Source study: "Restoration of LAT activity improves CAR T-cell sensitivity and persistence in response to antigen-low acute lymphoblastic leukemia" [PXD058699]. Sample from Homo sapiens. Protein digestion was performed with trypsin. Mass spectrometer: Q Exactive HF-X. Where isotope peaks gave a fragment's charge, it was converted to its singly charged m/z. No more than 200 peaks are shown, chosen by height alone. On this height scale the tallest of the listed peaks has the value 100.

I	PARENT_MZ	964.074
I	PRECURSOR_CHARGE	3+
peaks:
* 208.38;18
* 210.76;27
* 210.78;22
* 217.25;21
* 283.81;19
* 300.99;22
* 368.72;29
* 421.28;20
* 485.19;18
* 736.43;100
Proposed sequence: VPLAHPEDM[Oxidation]DPS[Phospho]DNYAEPIDT[Phospho]IFK
Certainty: 0.35
Alternatives: VPLAHPEDM[Oxidation]DPS[Phospho]DNY[Phospho]AEPIDTIFK (0.10); VPLAHPEDM[Oxidation]DPSDNY[Phospho]AEPIDT[Phospho]IFK (0.10); something else (0.45)
Labelled peaks, assuming the first: none made